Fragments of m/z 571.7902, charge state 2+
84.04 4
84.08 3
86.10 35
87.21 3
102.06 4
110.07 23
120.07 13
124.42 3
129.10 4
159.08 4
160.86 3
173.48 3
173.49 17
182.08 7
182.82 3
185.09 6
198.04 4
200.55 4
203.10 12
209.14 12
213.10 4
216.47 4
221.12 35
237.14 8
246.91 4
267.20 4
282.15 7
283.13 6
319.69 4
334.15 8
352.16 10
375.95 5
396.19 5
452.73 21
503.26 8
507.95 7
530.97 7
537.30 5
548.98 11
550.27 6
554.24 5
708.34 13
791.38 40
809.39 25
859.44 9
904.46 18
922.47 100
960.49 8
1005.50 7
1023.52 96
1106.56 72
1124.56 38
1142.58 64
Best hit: HVDPTTGTITT
Certainty: firm, 99%
Alternatives: none
Formula: C48H79N13O19
Precursor mass error: +3.8 ppm
Bonds covered: 7 of 10
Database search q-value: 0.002
Species: Homo sapiens
Stretches of unproven order: H1-V2, P4-T5, T6-G7
Peak identities: 120.07 = y1 | 221.12 = y2 | 237.14 = b2 | 352.16 = b3 | 550.27 = b5 | 708.34 = b7 | 809.39 = b8 | 922.47 = b9 | 1023.52 = b10 | 102.06 = y1-H2O | 203.10 = y2-H2O | 334.15 = b3-H2O | 791.38 = b8-H2O | 396.19 = b8-H2O++ | 904.46 = b9-H2O | 452.73 = b9-H2O++ | 503.26 = b10-H2O++ | 209.14 = a2 | 1142.58 = prec | 159.08 = int(TG) | 86.10 = imm. L/I | 110.07 = imm. H

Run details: The sample analysed here came from Homo sapiens. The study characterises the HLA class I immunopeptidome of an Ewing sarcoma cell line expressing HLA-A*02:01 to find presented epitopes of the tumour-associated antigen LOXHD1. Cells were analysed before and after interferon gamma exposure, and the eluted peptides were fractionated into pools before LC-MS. The sample: run type: fraction series; strain: SK-N-MC expressing HLA-A*02:01; material: cells; health: Ewing sarcoma; treatment: untreated; extract: HLA class I peptides (bb7.2 immunoprecipitation); fraction: 1. No digest: the peptides were measured without adding a protease. Which instrument? Orbitrap Fusion.